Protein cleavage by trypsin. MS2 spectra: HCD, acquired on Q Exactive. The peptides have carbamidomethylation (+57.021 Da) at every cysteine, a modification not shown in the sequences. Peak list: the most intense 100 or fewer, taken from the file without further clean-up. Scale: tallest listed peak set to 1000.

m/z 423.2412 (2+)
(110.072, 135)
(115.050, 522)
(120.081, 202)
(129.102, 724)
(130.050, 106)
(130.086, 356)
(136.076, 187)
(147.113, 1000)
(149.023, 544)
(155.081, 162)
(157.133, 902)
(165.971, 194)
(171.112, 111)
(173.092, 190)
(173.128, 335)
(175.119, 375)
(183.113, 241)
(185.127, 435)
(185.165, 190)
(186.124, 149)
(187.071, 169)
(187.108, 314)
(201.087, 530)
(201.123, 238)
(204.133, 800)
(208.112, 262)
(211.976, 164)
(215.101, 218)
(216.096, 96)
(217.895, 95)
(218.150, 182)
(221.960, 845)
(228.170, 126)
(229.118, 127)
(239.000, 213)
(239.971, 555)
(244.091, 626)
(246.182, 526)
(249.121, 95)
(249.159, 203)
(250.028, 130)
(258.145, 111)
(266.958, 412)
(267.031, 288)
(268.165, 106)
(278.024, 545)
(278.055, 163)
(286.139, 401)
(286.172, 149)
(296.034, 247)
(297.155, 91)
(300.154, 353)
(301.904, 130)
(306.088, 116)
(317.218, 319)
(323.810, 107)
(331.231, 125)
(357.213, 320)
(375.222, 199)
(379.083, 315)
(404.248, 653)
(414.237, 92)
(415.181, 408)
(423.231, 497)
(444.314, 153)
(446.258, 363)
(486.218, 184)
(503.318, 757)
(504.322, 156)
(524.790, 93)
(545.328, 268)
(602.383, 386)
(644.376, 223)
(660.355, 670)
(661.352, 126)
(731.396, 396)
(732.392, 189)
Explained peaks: 147.113 = y1, 204.133 = y2, 317.218 = y3, 404.248 = y4, 503.318 = y5, 602.383 = y6, 115.050 = b2, 244.091 = b3, 129.102 = y1-H2O, 130.086 = y1-NH3, 186.124 = y2-H2O, 187.108 = y2-NH3, 357.213 = y7-H2O++, 216.096 = a3, 414.237 = precursor-H2O++, 258.145 = int. SIG, 286.139 = int. GEV, 504.322 = y5 iso1
Possible peptides:
- GGEVVSIGK (prob. 0.99)
Modified residues: none | Monoisotopic mass: 844.4654 Da | Precursor error: +2.9 ppm | Matched intensity: 33% | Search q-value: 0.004 | Measured neutral mass: 844.468 Da